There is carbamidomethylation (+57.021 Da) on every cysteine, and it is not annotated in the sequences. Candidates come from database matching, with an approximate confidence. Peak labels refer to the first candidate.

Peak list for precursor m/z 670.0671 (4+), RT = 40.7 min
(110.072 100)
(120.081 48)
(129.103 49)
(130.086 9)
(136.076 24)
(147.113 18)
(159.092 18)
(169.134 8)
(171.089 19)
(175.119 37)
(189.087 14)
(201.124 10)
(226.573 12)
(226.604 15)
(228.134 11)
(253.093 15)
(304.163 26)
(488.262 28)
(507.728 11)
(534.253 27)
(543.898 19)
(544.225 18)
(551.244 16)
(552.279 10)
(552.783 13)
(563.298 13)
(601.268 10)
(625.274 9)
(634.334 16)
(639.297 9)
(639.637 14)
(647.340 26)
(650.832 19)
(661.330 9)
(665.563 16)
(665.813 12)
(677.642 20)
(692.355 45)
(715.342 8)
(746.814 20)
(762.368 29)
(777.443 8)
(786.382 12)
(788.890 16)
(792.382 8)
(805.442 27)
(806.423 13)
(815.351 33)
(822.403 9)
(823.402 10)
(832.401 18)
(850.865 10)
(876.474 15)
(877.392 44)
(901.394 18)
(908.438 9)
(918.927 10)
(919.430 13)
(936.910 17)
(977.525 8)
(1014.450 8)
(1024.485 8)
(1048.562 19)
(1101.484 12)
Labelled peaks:
- y1 +R, 175.119
- y2 +E, 304.163
- y4 +TE, 534.253
- y5 +I, 647.340
- y6 +D, 762.368
- y7 +D, 877.392
- y8 +H, 1014.450
- y8 2+, 507.728
- y9 +S, 1101.484
- y9 2+, 551.244
- y12 2+ +DFE, 746.814
- y13 2+ +H, 815.351
- y13 3+, 543.898
- y14 2+ +A, 850.865
- y15 2+ +T, 901.394
- y15 3+, 601.268
- y16 2+ +A, 936.910
- b3 +RIW[Dioxidation], 488.262
- b5 +FG, 692.355
- b6 +I, 805.442
- b7 +A, 876.474
- b8 +T, 977.525
- b9 +A, 1048.562
- b11 2+ +HD, 650.832
- b13 2+ +FE, 788.890
- b14 2+ +S, 832.401
- b16 3+ +HD, 639.297
- b17 3+ +D, 677.642
- b18 3+ +I, 715.342
- b14-H2O 2+, 823.402
- a6, 777.443
- precursor-H2O 4+, 665.563
- precursor-NH3 4+, 665.813
- internal-HD, 253.093
- immonium H, 110.072
- immonium F, 120.081
- immonium W, 159.092
- b16 3+ iso1, 639.637
Best match: RIW[Dioxidation]FGIATAHDFESHDDITEER 85% or anything else 15%
Modifications: dioxidation on W3 | Calculated monoisotopic mass: 2676.2205 Da | Matched intensity: 70% | Bonds covered: 16 of 21 | Observed mass: 2676.239 Da

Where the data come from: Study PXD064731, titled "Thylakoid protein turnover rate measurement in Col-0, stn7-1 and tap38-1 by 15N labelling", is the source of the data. Sample organism: Arabidopsis thaliana. Experimental condition: strain: Col-0; genotype: wild type; treatment: 15N metabolic labelling. Peptides were generated by digestion with trypsin. Which instrument and fragmentation? Orbitrap Exploris 240 and HCD.